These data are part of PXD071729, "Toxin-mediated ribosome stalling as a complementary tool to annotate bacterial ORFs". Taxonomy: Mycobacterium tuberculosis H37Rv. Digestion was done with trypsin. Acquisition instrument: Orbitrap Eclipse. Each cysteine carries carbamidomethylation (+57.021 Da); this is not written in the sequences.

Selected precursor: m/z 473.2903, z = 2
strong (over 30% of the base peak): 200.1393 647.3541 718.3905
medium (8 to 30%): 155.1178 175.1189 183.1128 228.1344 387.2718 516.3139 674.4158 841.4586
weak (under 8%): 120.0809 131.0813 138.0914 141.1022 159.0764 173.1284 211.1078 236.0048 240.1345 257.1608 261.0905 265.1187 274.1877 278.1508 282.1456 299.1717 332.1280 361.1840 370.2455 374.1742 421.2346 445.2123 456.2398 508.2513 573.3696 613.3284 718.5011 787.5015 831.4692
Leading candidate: SALTTALLR
Probability: 90%
PTMs: none
Formula: C41H76N12O13
Cleavages seen: 4 of 8
Protein match: DNA 3'-5' helicase (Rv3202c, O53348)
Organism: Mycobacterium tuberculosis
Residues the ladder does not order: S1-A2, T5-L8
Identified fragments: 175.1189 -> y1+, 674.4158 -> y6+, 573.3696 -> y5+, 787.5015 -> y7+, 456.2398 -> b5-H2O+, 131.0813 -> a2+, 159.0764 -> b2+
Further peaks fit a co-eluting peptide: NLAMELVR/2 at m/z 473.26, with 228.1344 -> b2+, 274.1877 -> y2+, 299.1717 -> b3+, 387.2718 -> y3+, 516.3139 -> y4+, 647.3541 -> y5+, 718.3905 -> y6+, 831.4692 -> y7+